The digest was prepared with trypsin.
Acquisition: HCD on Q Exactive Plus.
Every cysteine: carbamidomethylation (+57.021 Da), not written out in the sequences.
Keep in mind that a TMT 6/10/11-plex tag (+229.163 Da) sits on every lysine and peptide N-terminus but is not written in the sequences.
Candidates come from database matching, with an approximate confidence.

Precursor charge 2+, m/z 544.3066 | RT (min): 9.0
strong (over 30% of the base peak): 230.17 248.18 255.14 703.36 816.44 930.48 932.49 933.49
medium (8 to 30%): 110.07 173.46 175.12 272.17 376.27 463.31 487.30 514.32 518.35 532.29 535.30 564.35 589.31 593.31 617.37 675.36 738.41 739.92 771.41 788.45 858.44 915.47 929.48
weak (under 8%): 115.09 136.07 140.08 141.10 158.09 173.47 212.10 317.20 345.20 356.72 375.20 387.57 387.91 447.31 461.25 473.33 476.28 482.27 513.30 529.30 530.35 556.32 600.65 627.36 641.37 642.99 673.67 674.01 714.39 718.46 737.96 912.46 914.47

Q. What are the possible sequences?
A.
1) SGSAGNLPR: 0.99

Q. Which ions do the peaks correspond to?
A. 158.09 = y1-NH3; 175.12 = y1; 230.17 = cleaved tag; 255.14 = y2-NH3; 272.17 = y2; 317.20 = b1; 461.25 = b3; 482.27 = y4-NH3; 532.29 = b4; 535.30 = precursor-H2O 2+; 556.32 = y5; 589.31 = b5; 627.36 = y6; 675.36 = a6; 703.36 = b6; 714.39 = y7; 771.41 = y8; 788.45 = a7; 816.44 = b7

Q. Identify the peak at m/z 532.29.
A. For m/z 532.29, the assignment is b4: the first 4 residues (SGSA), charge 1+.

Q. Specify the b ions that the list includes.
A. b1, b3, b4, b5, b6 and b7.

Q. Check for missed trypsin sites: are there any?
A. None present.